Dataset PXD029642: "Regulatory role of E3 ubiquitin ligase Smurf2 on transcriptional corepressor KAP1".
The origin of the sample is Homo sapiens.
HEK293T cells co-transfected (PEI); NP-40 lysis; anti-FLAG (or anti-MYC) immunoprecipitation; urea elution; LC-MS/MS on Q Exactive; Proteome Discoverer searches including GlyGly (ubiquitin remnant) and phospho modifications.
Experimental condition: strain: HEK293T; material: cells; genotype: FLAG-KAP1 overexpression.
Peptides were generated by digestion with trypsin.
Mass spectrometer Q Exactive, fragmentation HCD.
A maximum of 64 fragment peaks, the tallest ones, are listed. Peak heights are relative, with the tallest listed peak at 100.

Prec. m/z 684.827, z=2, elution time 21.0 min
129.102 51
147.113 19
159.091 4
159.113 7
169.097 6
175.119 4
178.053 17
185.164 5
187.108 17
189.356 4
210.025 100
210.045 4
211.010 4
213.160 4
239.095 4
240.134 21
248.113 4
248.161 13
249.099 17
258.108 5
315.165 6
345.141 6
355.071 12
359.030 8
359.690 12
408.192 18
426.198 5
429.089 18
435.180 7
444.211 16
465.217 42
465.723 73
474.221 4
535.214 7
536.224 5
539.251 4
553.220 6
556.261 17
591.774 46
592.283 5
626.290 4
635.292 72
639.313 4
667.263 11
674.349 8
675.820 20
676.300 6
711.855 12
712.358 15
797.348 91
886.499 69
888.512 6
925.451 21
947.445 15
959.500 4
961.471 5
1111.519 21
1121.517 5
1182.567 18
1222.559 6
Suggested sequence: VSAGEKPYEC(+57.02)TK
Confidence in the match: firm, 99%
PTMs: carbamidomethylation on C10
Cleavages seen: 9 of 11
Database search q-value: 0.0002
From protein: Zinc finger protein 57 (ZNF57, Q68EA5)
Taxon: Homo sapiens
Measured neutral mass: 1367.639 Da
Annotated peaks: 129.102 is y1-H2O; 147.113 is y1; 159.113 is a2; 169.097 is b2-H2O; 187.108 is b2; 240.134 is b3-H2O; 248.161 is y2; 258.108 is int(AGE); 315.165 is b4; 345.141 is int(SAGE); 408.192 is y3; 426.198 is b5-H2O; 444.211 is b5; 556.261 is y9²⁺; 591.774 is y10²⁺; 626.290 is y11-H2O²⁺; 635.292 is y11²⁺; 675.820 is precursor-H2O²⁺; 797.348 is y6; 925.451 is y7; 961.471 is b9; 1111.519 is y9; 1182.567 is y10; 1222.559 is b11